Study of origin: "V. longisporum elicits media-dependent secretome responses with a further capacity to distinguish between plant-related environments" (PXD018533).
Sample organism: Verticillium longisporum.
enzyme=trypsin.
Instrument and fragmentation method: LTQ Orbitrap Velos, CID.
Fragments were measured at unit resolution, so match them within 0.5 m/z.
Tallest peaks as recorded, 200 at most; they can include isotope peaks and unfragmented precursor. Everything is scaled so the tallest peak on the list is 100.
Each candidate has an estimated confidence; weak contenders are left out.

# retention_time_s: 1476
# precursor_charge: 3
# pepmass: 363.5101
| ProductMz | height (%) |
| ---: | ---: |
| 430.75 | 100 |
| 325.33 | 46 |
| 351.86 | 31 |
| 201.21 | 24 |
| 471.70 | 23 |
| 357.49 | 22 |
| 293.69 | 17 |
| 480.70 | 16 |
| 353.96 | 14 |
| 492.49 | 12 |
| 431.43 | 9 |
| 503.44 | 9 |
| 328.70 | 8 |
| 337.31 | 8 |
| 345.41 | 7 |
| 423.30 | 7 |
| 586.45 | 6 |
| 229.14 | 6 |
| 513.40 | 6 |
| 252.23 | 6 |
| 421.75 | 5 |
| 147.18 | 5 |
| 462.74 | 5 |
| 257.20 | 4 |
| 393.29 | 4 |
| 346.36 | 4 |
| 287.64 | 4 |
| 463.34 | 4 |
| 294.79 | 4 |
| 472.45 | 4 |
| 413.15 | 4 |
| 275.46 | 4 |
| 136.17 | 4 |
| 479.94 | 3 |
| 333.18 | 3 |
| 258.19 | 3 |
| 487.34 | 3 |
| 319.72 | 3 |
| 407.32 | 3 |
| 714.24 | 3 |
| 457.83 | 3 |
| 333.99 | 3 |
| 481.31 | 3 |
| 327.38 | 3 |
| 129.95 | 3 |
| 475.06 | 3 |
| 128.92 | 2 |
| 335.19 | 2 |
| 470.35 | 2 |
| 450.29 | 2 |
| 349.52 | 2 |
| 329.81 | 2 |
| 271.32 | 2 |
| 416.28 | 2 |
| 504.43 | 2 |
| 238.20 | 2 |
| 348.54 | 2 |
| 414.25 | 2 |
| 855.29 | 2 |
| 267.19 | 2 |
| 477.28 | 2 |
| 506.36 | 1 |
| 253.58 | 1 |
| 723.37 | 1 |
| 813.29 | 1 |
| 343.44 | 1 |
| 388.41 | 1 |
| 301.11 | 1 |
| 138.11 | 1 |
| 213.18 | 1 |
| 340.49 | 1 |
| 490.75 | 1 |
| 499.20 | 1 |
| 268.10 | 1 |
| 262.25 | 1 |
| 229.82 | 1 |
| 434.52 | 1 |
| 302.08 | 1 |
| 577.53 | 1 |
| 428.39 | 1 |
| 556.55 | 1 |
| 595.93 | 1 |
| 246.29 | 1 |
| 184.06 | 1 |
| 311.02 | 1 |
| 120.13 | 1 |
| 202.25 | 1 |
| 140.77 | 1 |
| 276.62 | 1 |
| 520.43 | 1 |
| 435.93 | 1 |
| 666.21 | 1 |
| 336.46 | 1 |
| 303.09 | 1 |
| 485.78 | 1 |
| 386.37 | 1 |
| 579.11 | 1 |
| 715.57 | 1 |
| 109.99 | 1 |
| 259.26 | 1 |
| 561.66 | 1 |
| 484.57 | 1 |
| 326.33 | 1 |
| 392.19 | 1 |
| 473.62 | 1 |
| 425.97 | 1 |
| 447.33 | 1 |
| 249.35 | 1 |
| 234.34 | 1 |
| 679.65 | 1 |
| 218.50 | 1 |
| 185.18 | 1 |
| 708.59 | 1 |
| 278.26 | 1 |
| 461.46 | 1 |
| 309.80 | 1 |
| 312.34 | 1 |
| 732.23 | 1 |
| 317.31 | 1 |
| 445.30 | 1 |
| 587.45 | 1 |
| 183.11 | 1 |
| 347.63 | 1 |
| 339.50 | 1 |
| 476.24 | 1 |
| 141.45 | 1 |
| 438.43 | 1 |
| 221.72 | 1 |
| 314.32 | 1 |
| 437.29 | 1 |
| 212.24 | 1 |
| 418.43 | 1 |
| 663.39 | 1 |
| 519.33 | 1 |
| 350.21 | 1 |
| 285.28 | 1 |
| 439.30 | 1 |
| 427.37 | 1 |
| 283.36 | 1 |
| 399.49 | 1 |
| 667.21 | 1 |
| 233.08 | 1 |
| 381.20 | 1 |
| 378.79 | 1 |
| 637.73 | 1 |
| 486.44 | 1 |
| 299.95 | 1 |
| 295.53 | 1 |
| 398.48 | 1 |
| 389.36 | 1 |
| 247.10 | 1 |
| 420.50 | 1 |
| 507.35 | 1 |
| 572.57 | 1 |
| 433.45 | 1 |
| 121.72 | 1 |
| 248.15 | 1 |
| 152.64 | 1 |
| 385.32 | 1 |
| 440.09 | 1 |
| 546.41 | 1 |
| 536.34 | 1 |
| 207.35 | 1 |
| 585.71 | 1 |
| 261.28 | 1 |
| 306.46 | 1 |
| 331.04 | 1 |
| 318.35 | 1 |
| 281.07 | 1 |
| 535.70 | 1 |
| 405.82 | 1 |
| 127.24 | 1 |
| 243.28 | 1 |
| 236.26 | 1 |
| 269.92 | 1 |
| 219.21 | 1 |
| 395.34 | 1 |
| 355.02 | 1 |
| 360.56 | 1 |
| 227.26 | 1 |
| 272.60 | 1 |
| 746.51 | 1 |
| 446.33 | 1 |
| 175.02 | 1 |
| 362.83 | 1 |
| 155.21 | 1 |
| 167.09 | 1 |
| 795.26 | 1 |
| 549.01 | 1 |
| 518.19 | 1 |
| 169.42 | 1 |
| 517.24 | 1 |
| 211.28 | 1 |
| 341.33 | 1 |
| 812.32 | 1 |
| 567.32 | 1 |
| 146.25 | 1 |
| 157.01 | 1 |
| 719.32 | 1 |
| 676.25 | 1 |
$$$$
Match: DLHHYFEK
Confidence in the match: very high
Molecular formula: C51H69N13O14; Calculated mass: 1087.5087 Da; Error: -0.2 ppm; Intensity explained: 51%; Cleavages seen: 6 of 7; Measured neutral mass: 1087.508 Da; Residues the ladder does not order: none
Explained peaks: 136.17: Y immonium, 147.18: y1, 201.21: a2, 229.14: b2, 252.23: b4^2+, 293.69: y4^2+, 325.33: y7^3+, 353.96: y5-NH3^2+, 357.49: parent-H2O^3+, 407.32: b6^2+, 423.30: y3, 430.75: y6^2+, 471.70: b7^2+, 487.34: y7^2+, 503.44: b4, 504.43: b4 iso1, 586.45: y4, 587.45: y4 iso1